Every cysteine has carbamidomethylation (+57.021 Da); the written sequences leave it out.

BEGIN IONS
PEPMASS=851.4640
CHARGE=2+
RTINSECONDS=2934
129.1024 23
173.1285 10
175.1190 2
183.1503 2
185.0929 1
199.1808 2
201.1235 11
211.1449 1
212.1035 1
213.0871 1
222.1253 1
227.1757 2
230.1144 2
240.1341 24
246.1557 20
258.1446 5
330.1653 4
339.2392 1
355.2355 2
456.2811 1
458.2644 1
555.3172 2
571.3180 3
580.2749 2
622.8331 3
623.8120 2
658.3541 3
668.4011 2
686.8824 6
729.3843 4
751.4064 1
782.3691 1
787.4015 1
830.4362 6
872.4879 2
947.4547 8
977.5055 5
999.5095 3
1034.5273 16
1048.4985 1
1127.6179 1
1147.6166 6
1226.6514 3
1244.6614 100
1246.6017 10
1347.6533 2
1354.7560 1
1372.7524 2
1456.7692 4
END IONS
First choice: SLEKPIGFTASPLDAR (secure)
Modified residues: none; Theoretical neutral mass: 1700.9097 Da; Precursor mass error: +2.2 ppm; Cleavages seen: 12 of 15; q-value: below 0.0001; Protein's organism: Sordaria macrospora; Residues the ladder does not order: S1-L2, P12-D14
Marked peaks: 173.1285 (a2), 175.1190 (y1), 183.1503 (int(PI-28)), 185.0929 (int(SP)), 201.1235 (b2), 211.1449 (int(PI)), 240.1341 (int(EK-18)), 246.1557 (y2), 258.1446 (int(EK)), 330.1653 (b3), 339.2392 (int(KPI)), 458.2644 (b4), 555.3172 (b5), 571.3180 (y5), 622.8331 (y12^2), 658.3541 (y6), 668.4011 (b6), 686.8824 (y13^2), 729.3843 (y7), 751.4064 (y14^2), 830.4362 (y8), 872.4879 (b8), 977.5055 (y9), 1034.5273 (y10), 1147.6166 (y11), 1226.6514 (y12-18), 1244.6614 (y12), 1354.7560 (y13-18), 1372.7524 (y13), 1456.7692 (b14)
Another precursor seems to contribute: ILQTPTTPNGVDFNGK (2+, m/z 851.44): 227.1757 (b2), 355.2355 (b3), 456.2811 (b4), 580.2749 (y5), 947.4547 (y9), 1246.6017 (y12), 1347.6533 (y13)

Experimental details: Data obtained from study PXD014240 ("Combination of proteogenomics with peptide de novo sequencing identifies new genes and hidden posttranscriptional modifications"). Sample organism: Sordaria macrospora. Conditions of this sample: strain: R19027 (wild type); genotype: wild type; genome: PRJNA391581; material: mycelium; time: 7 days; medium: BMM liquid medium; method: trypsin digestion, pH 8. The protein sample was treated with trypsin for digestion.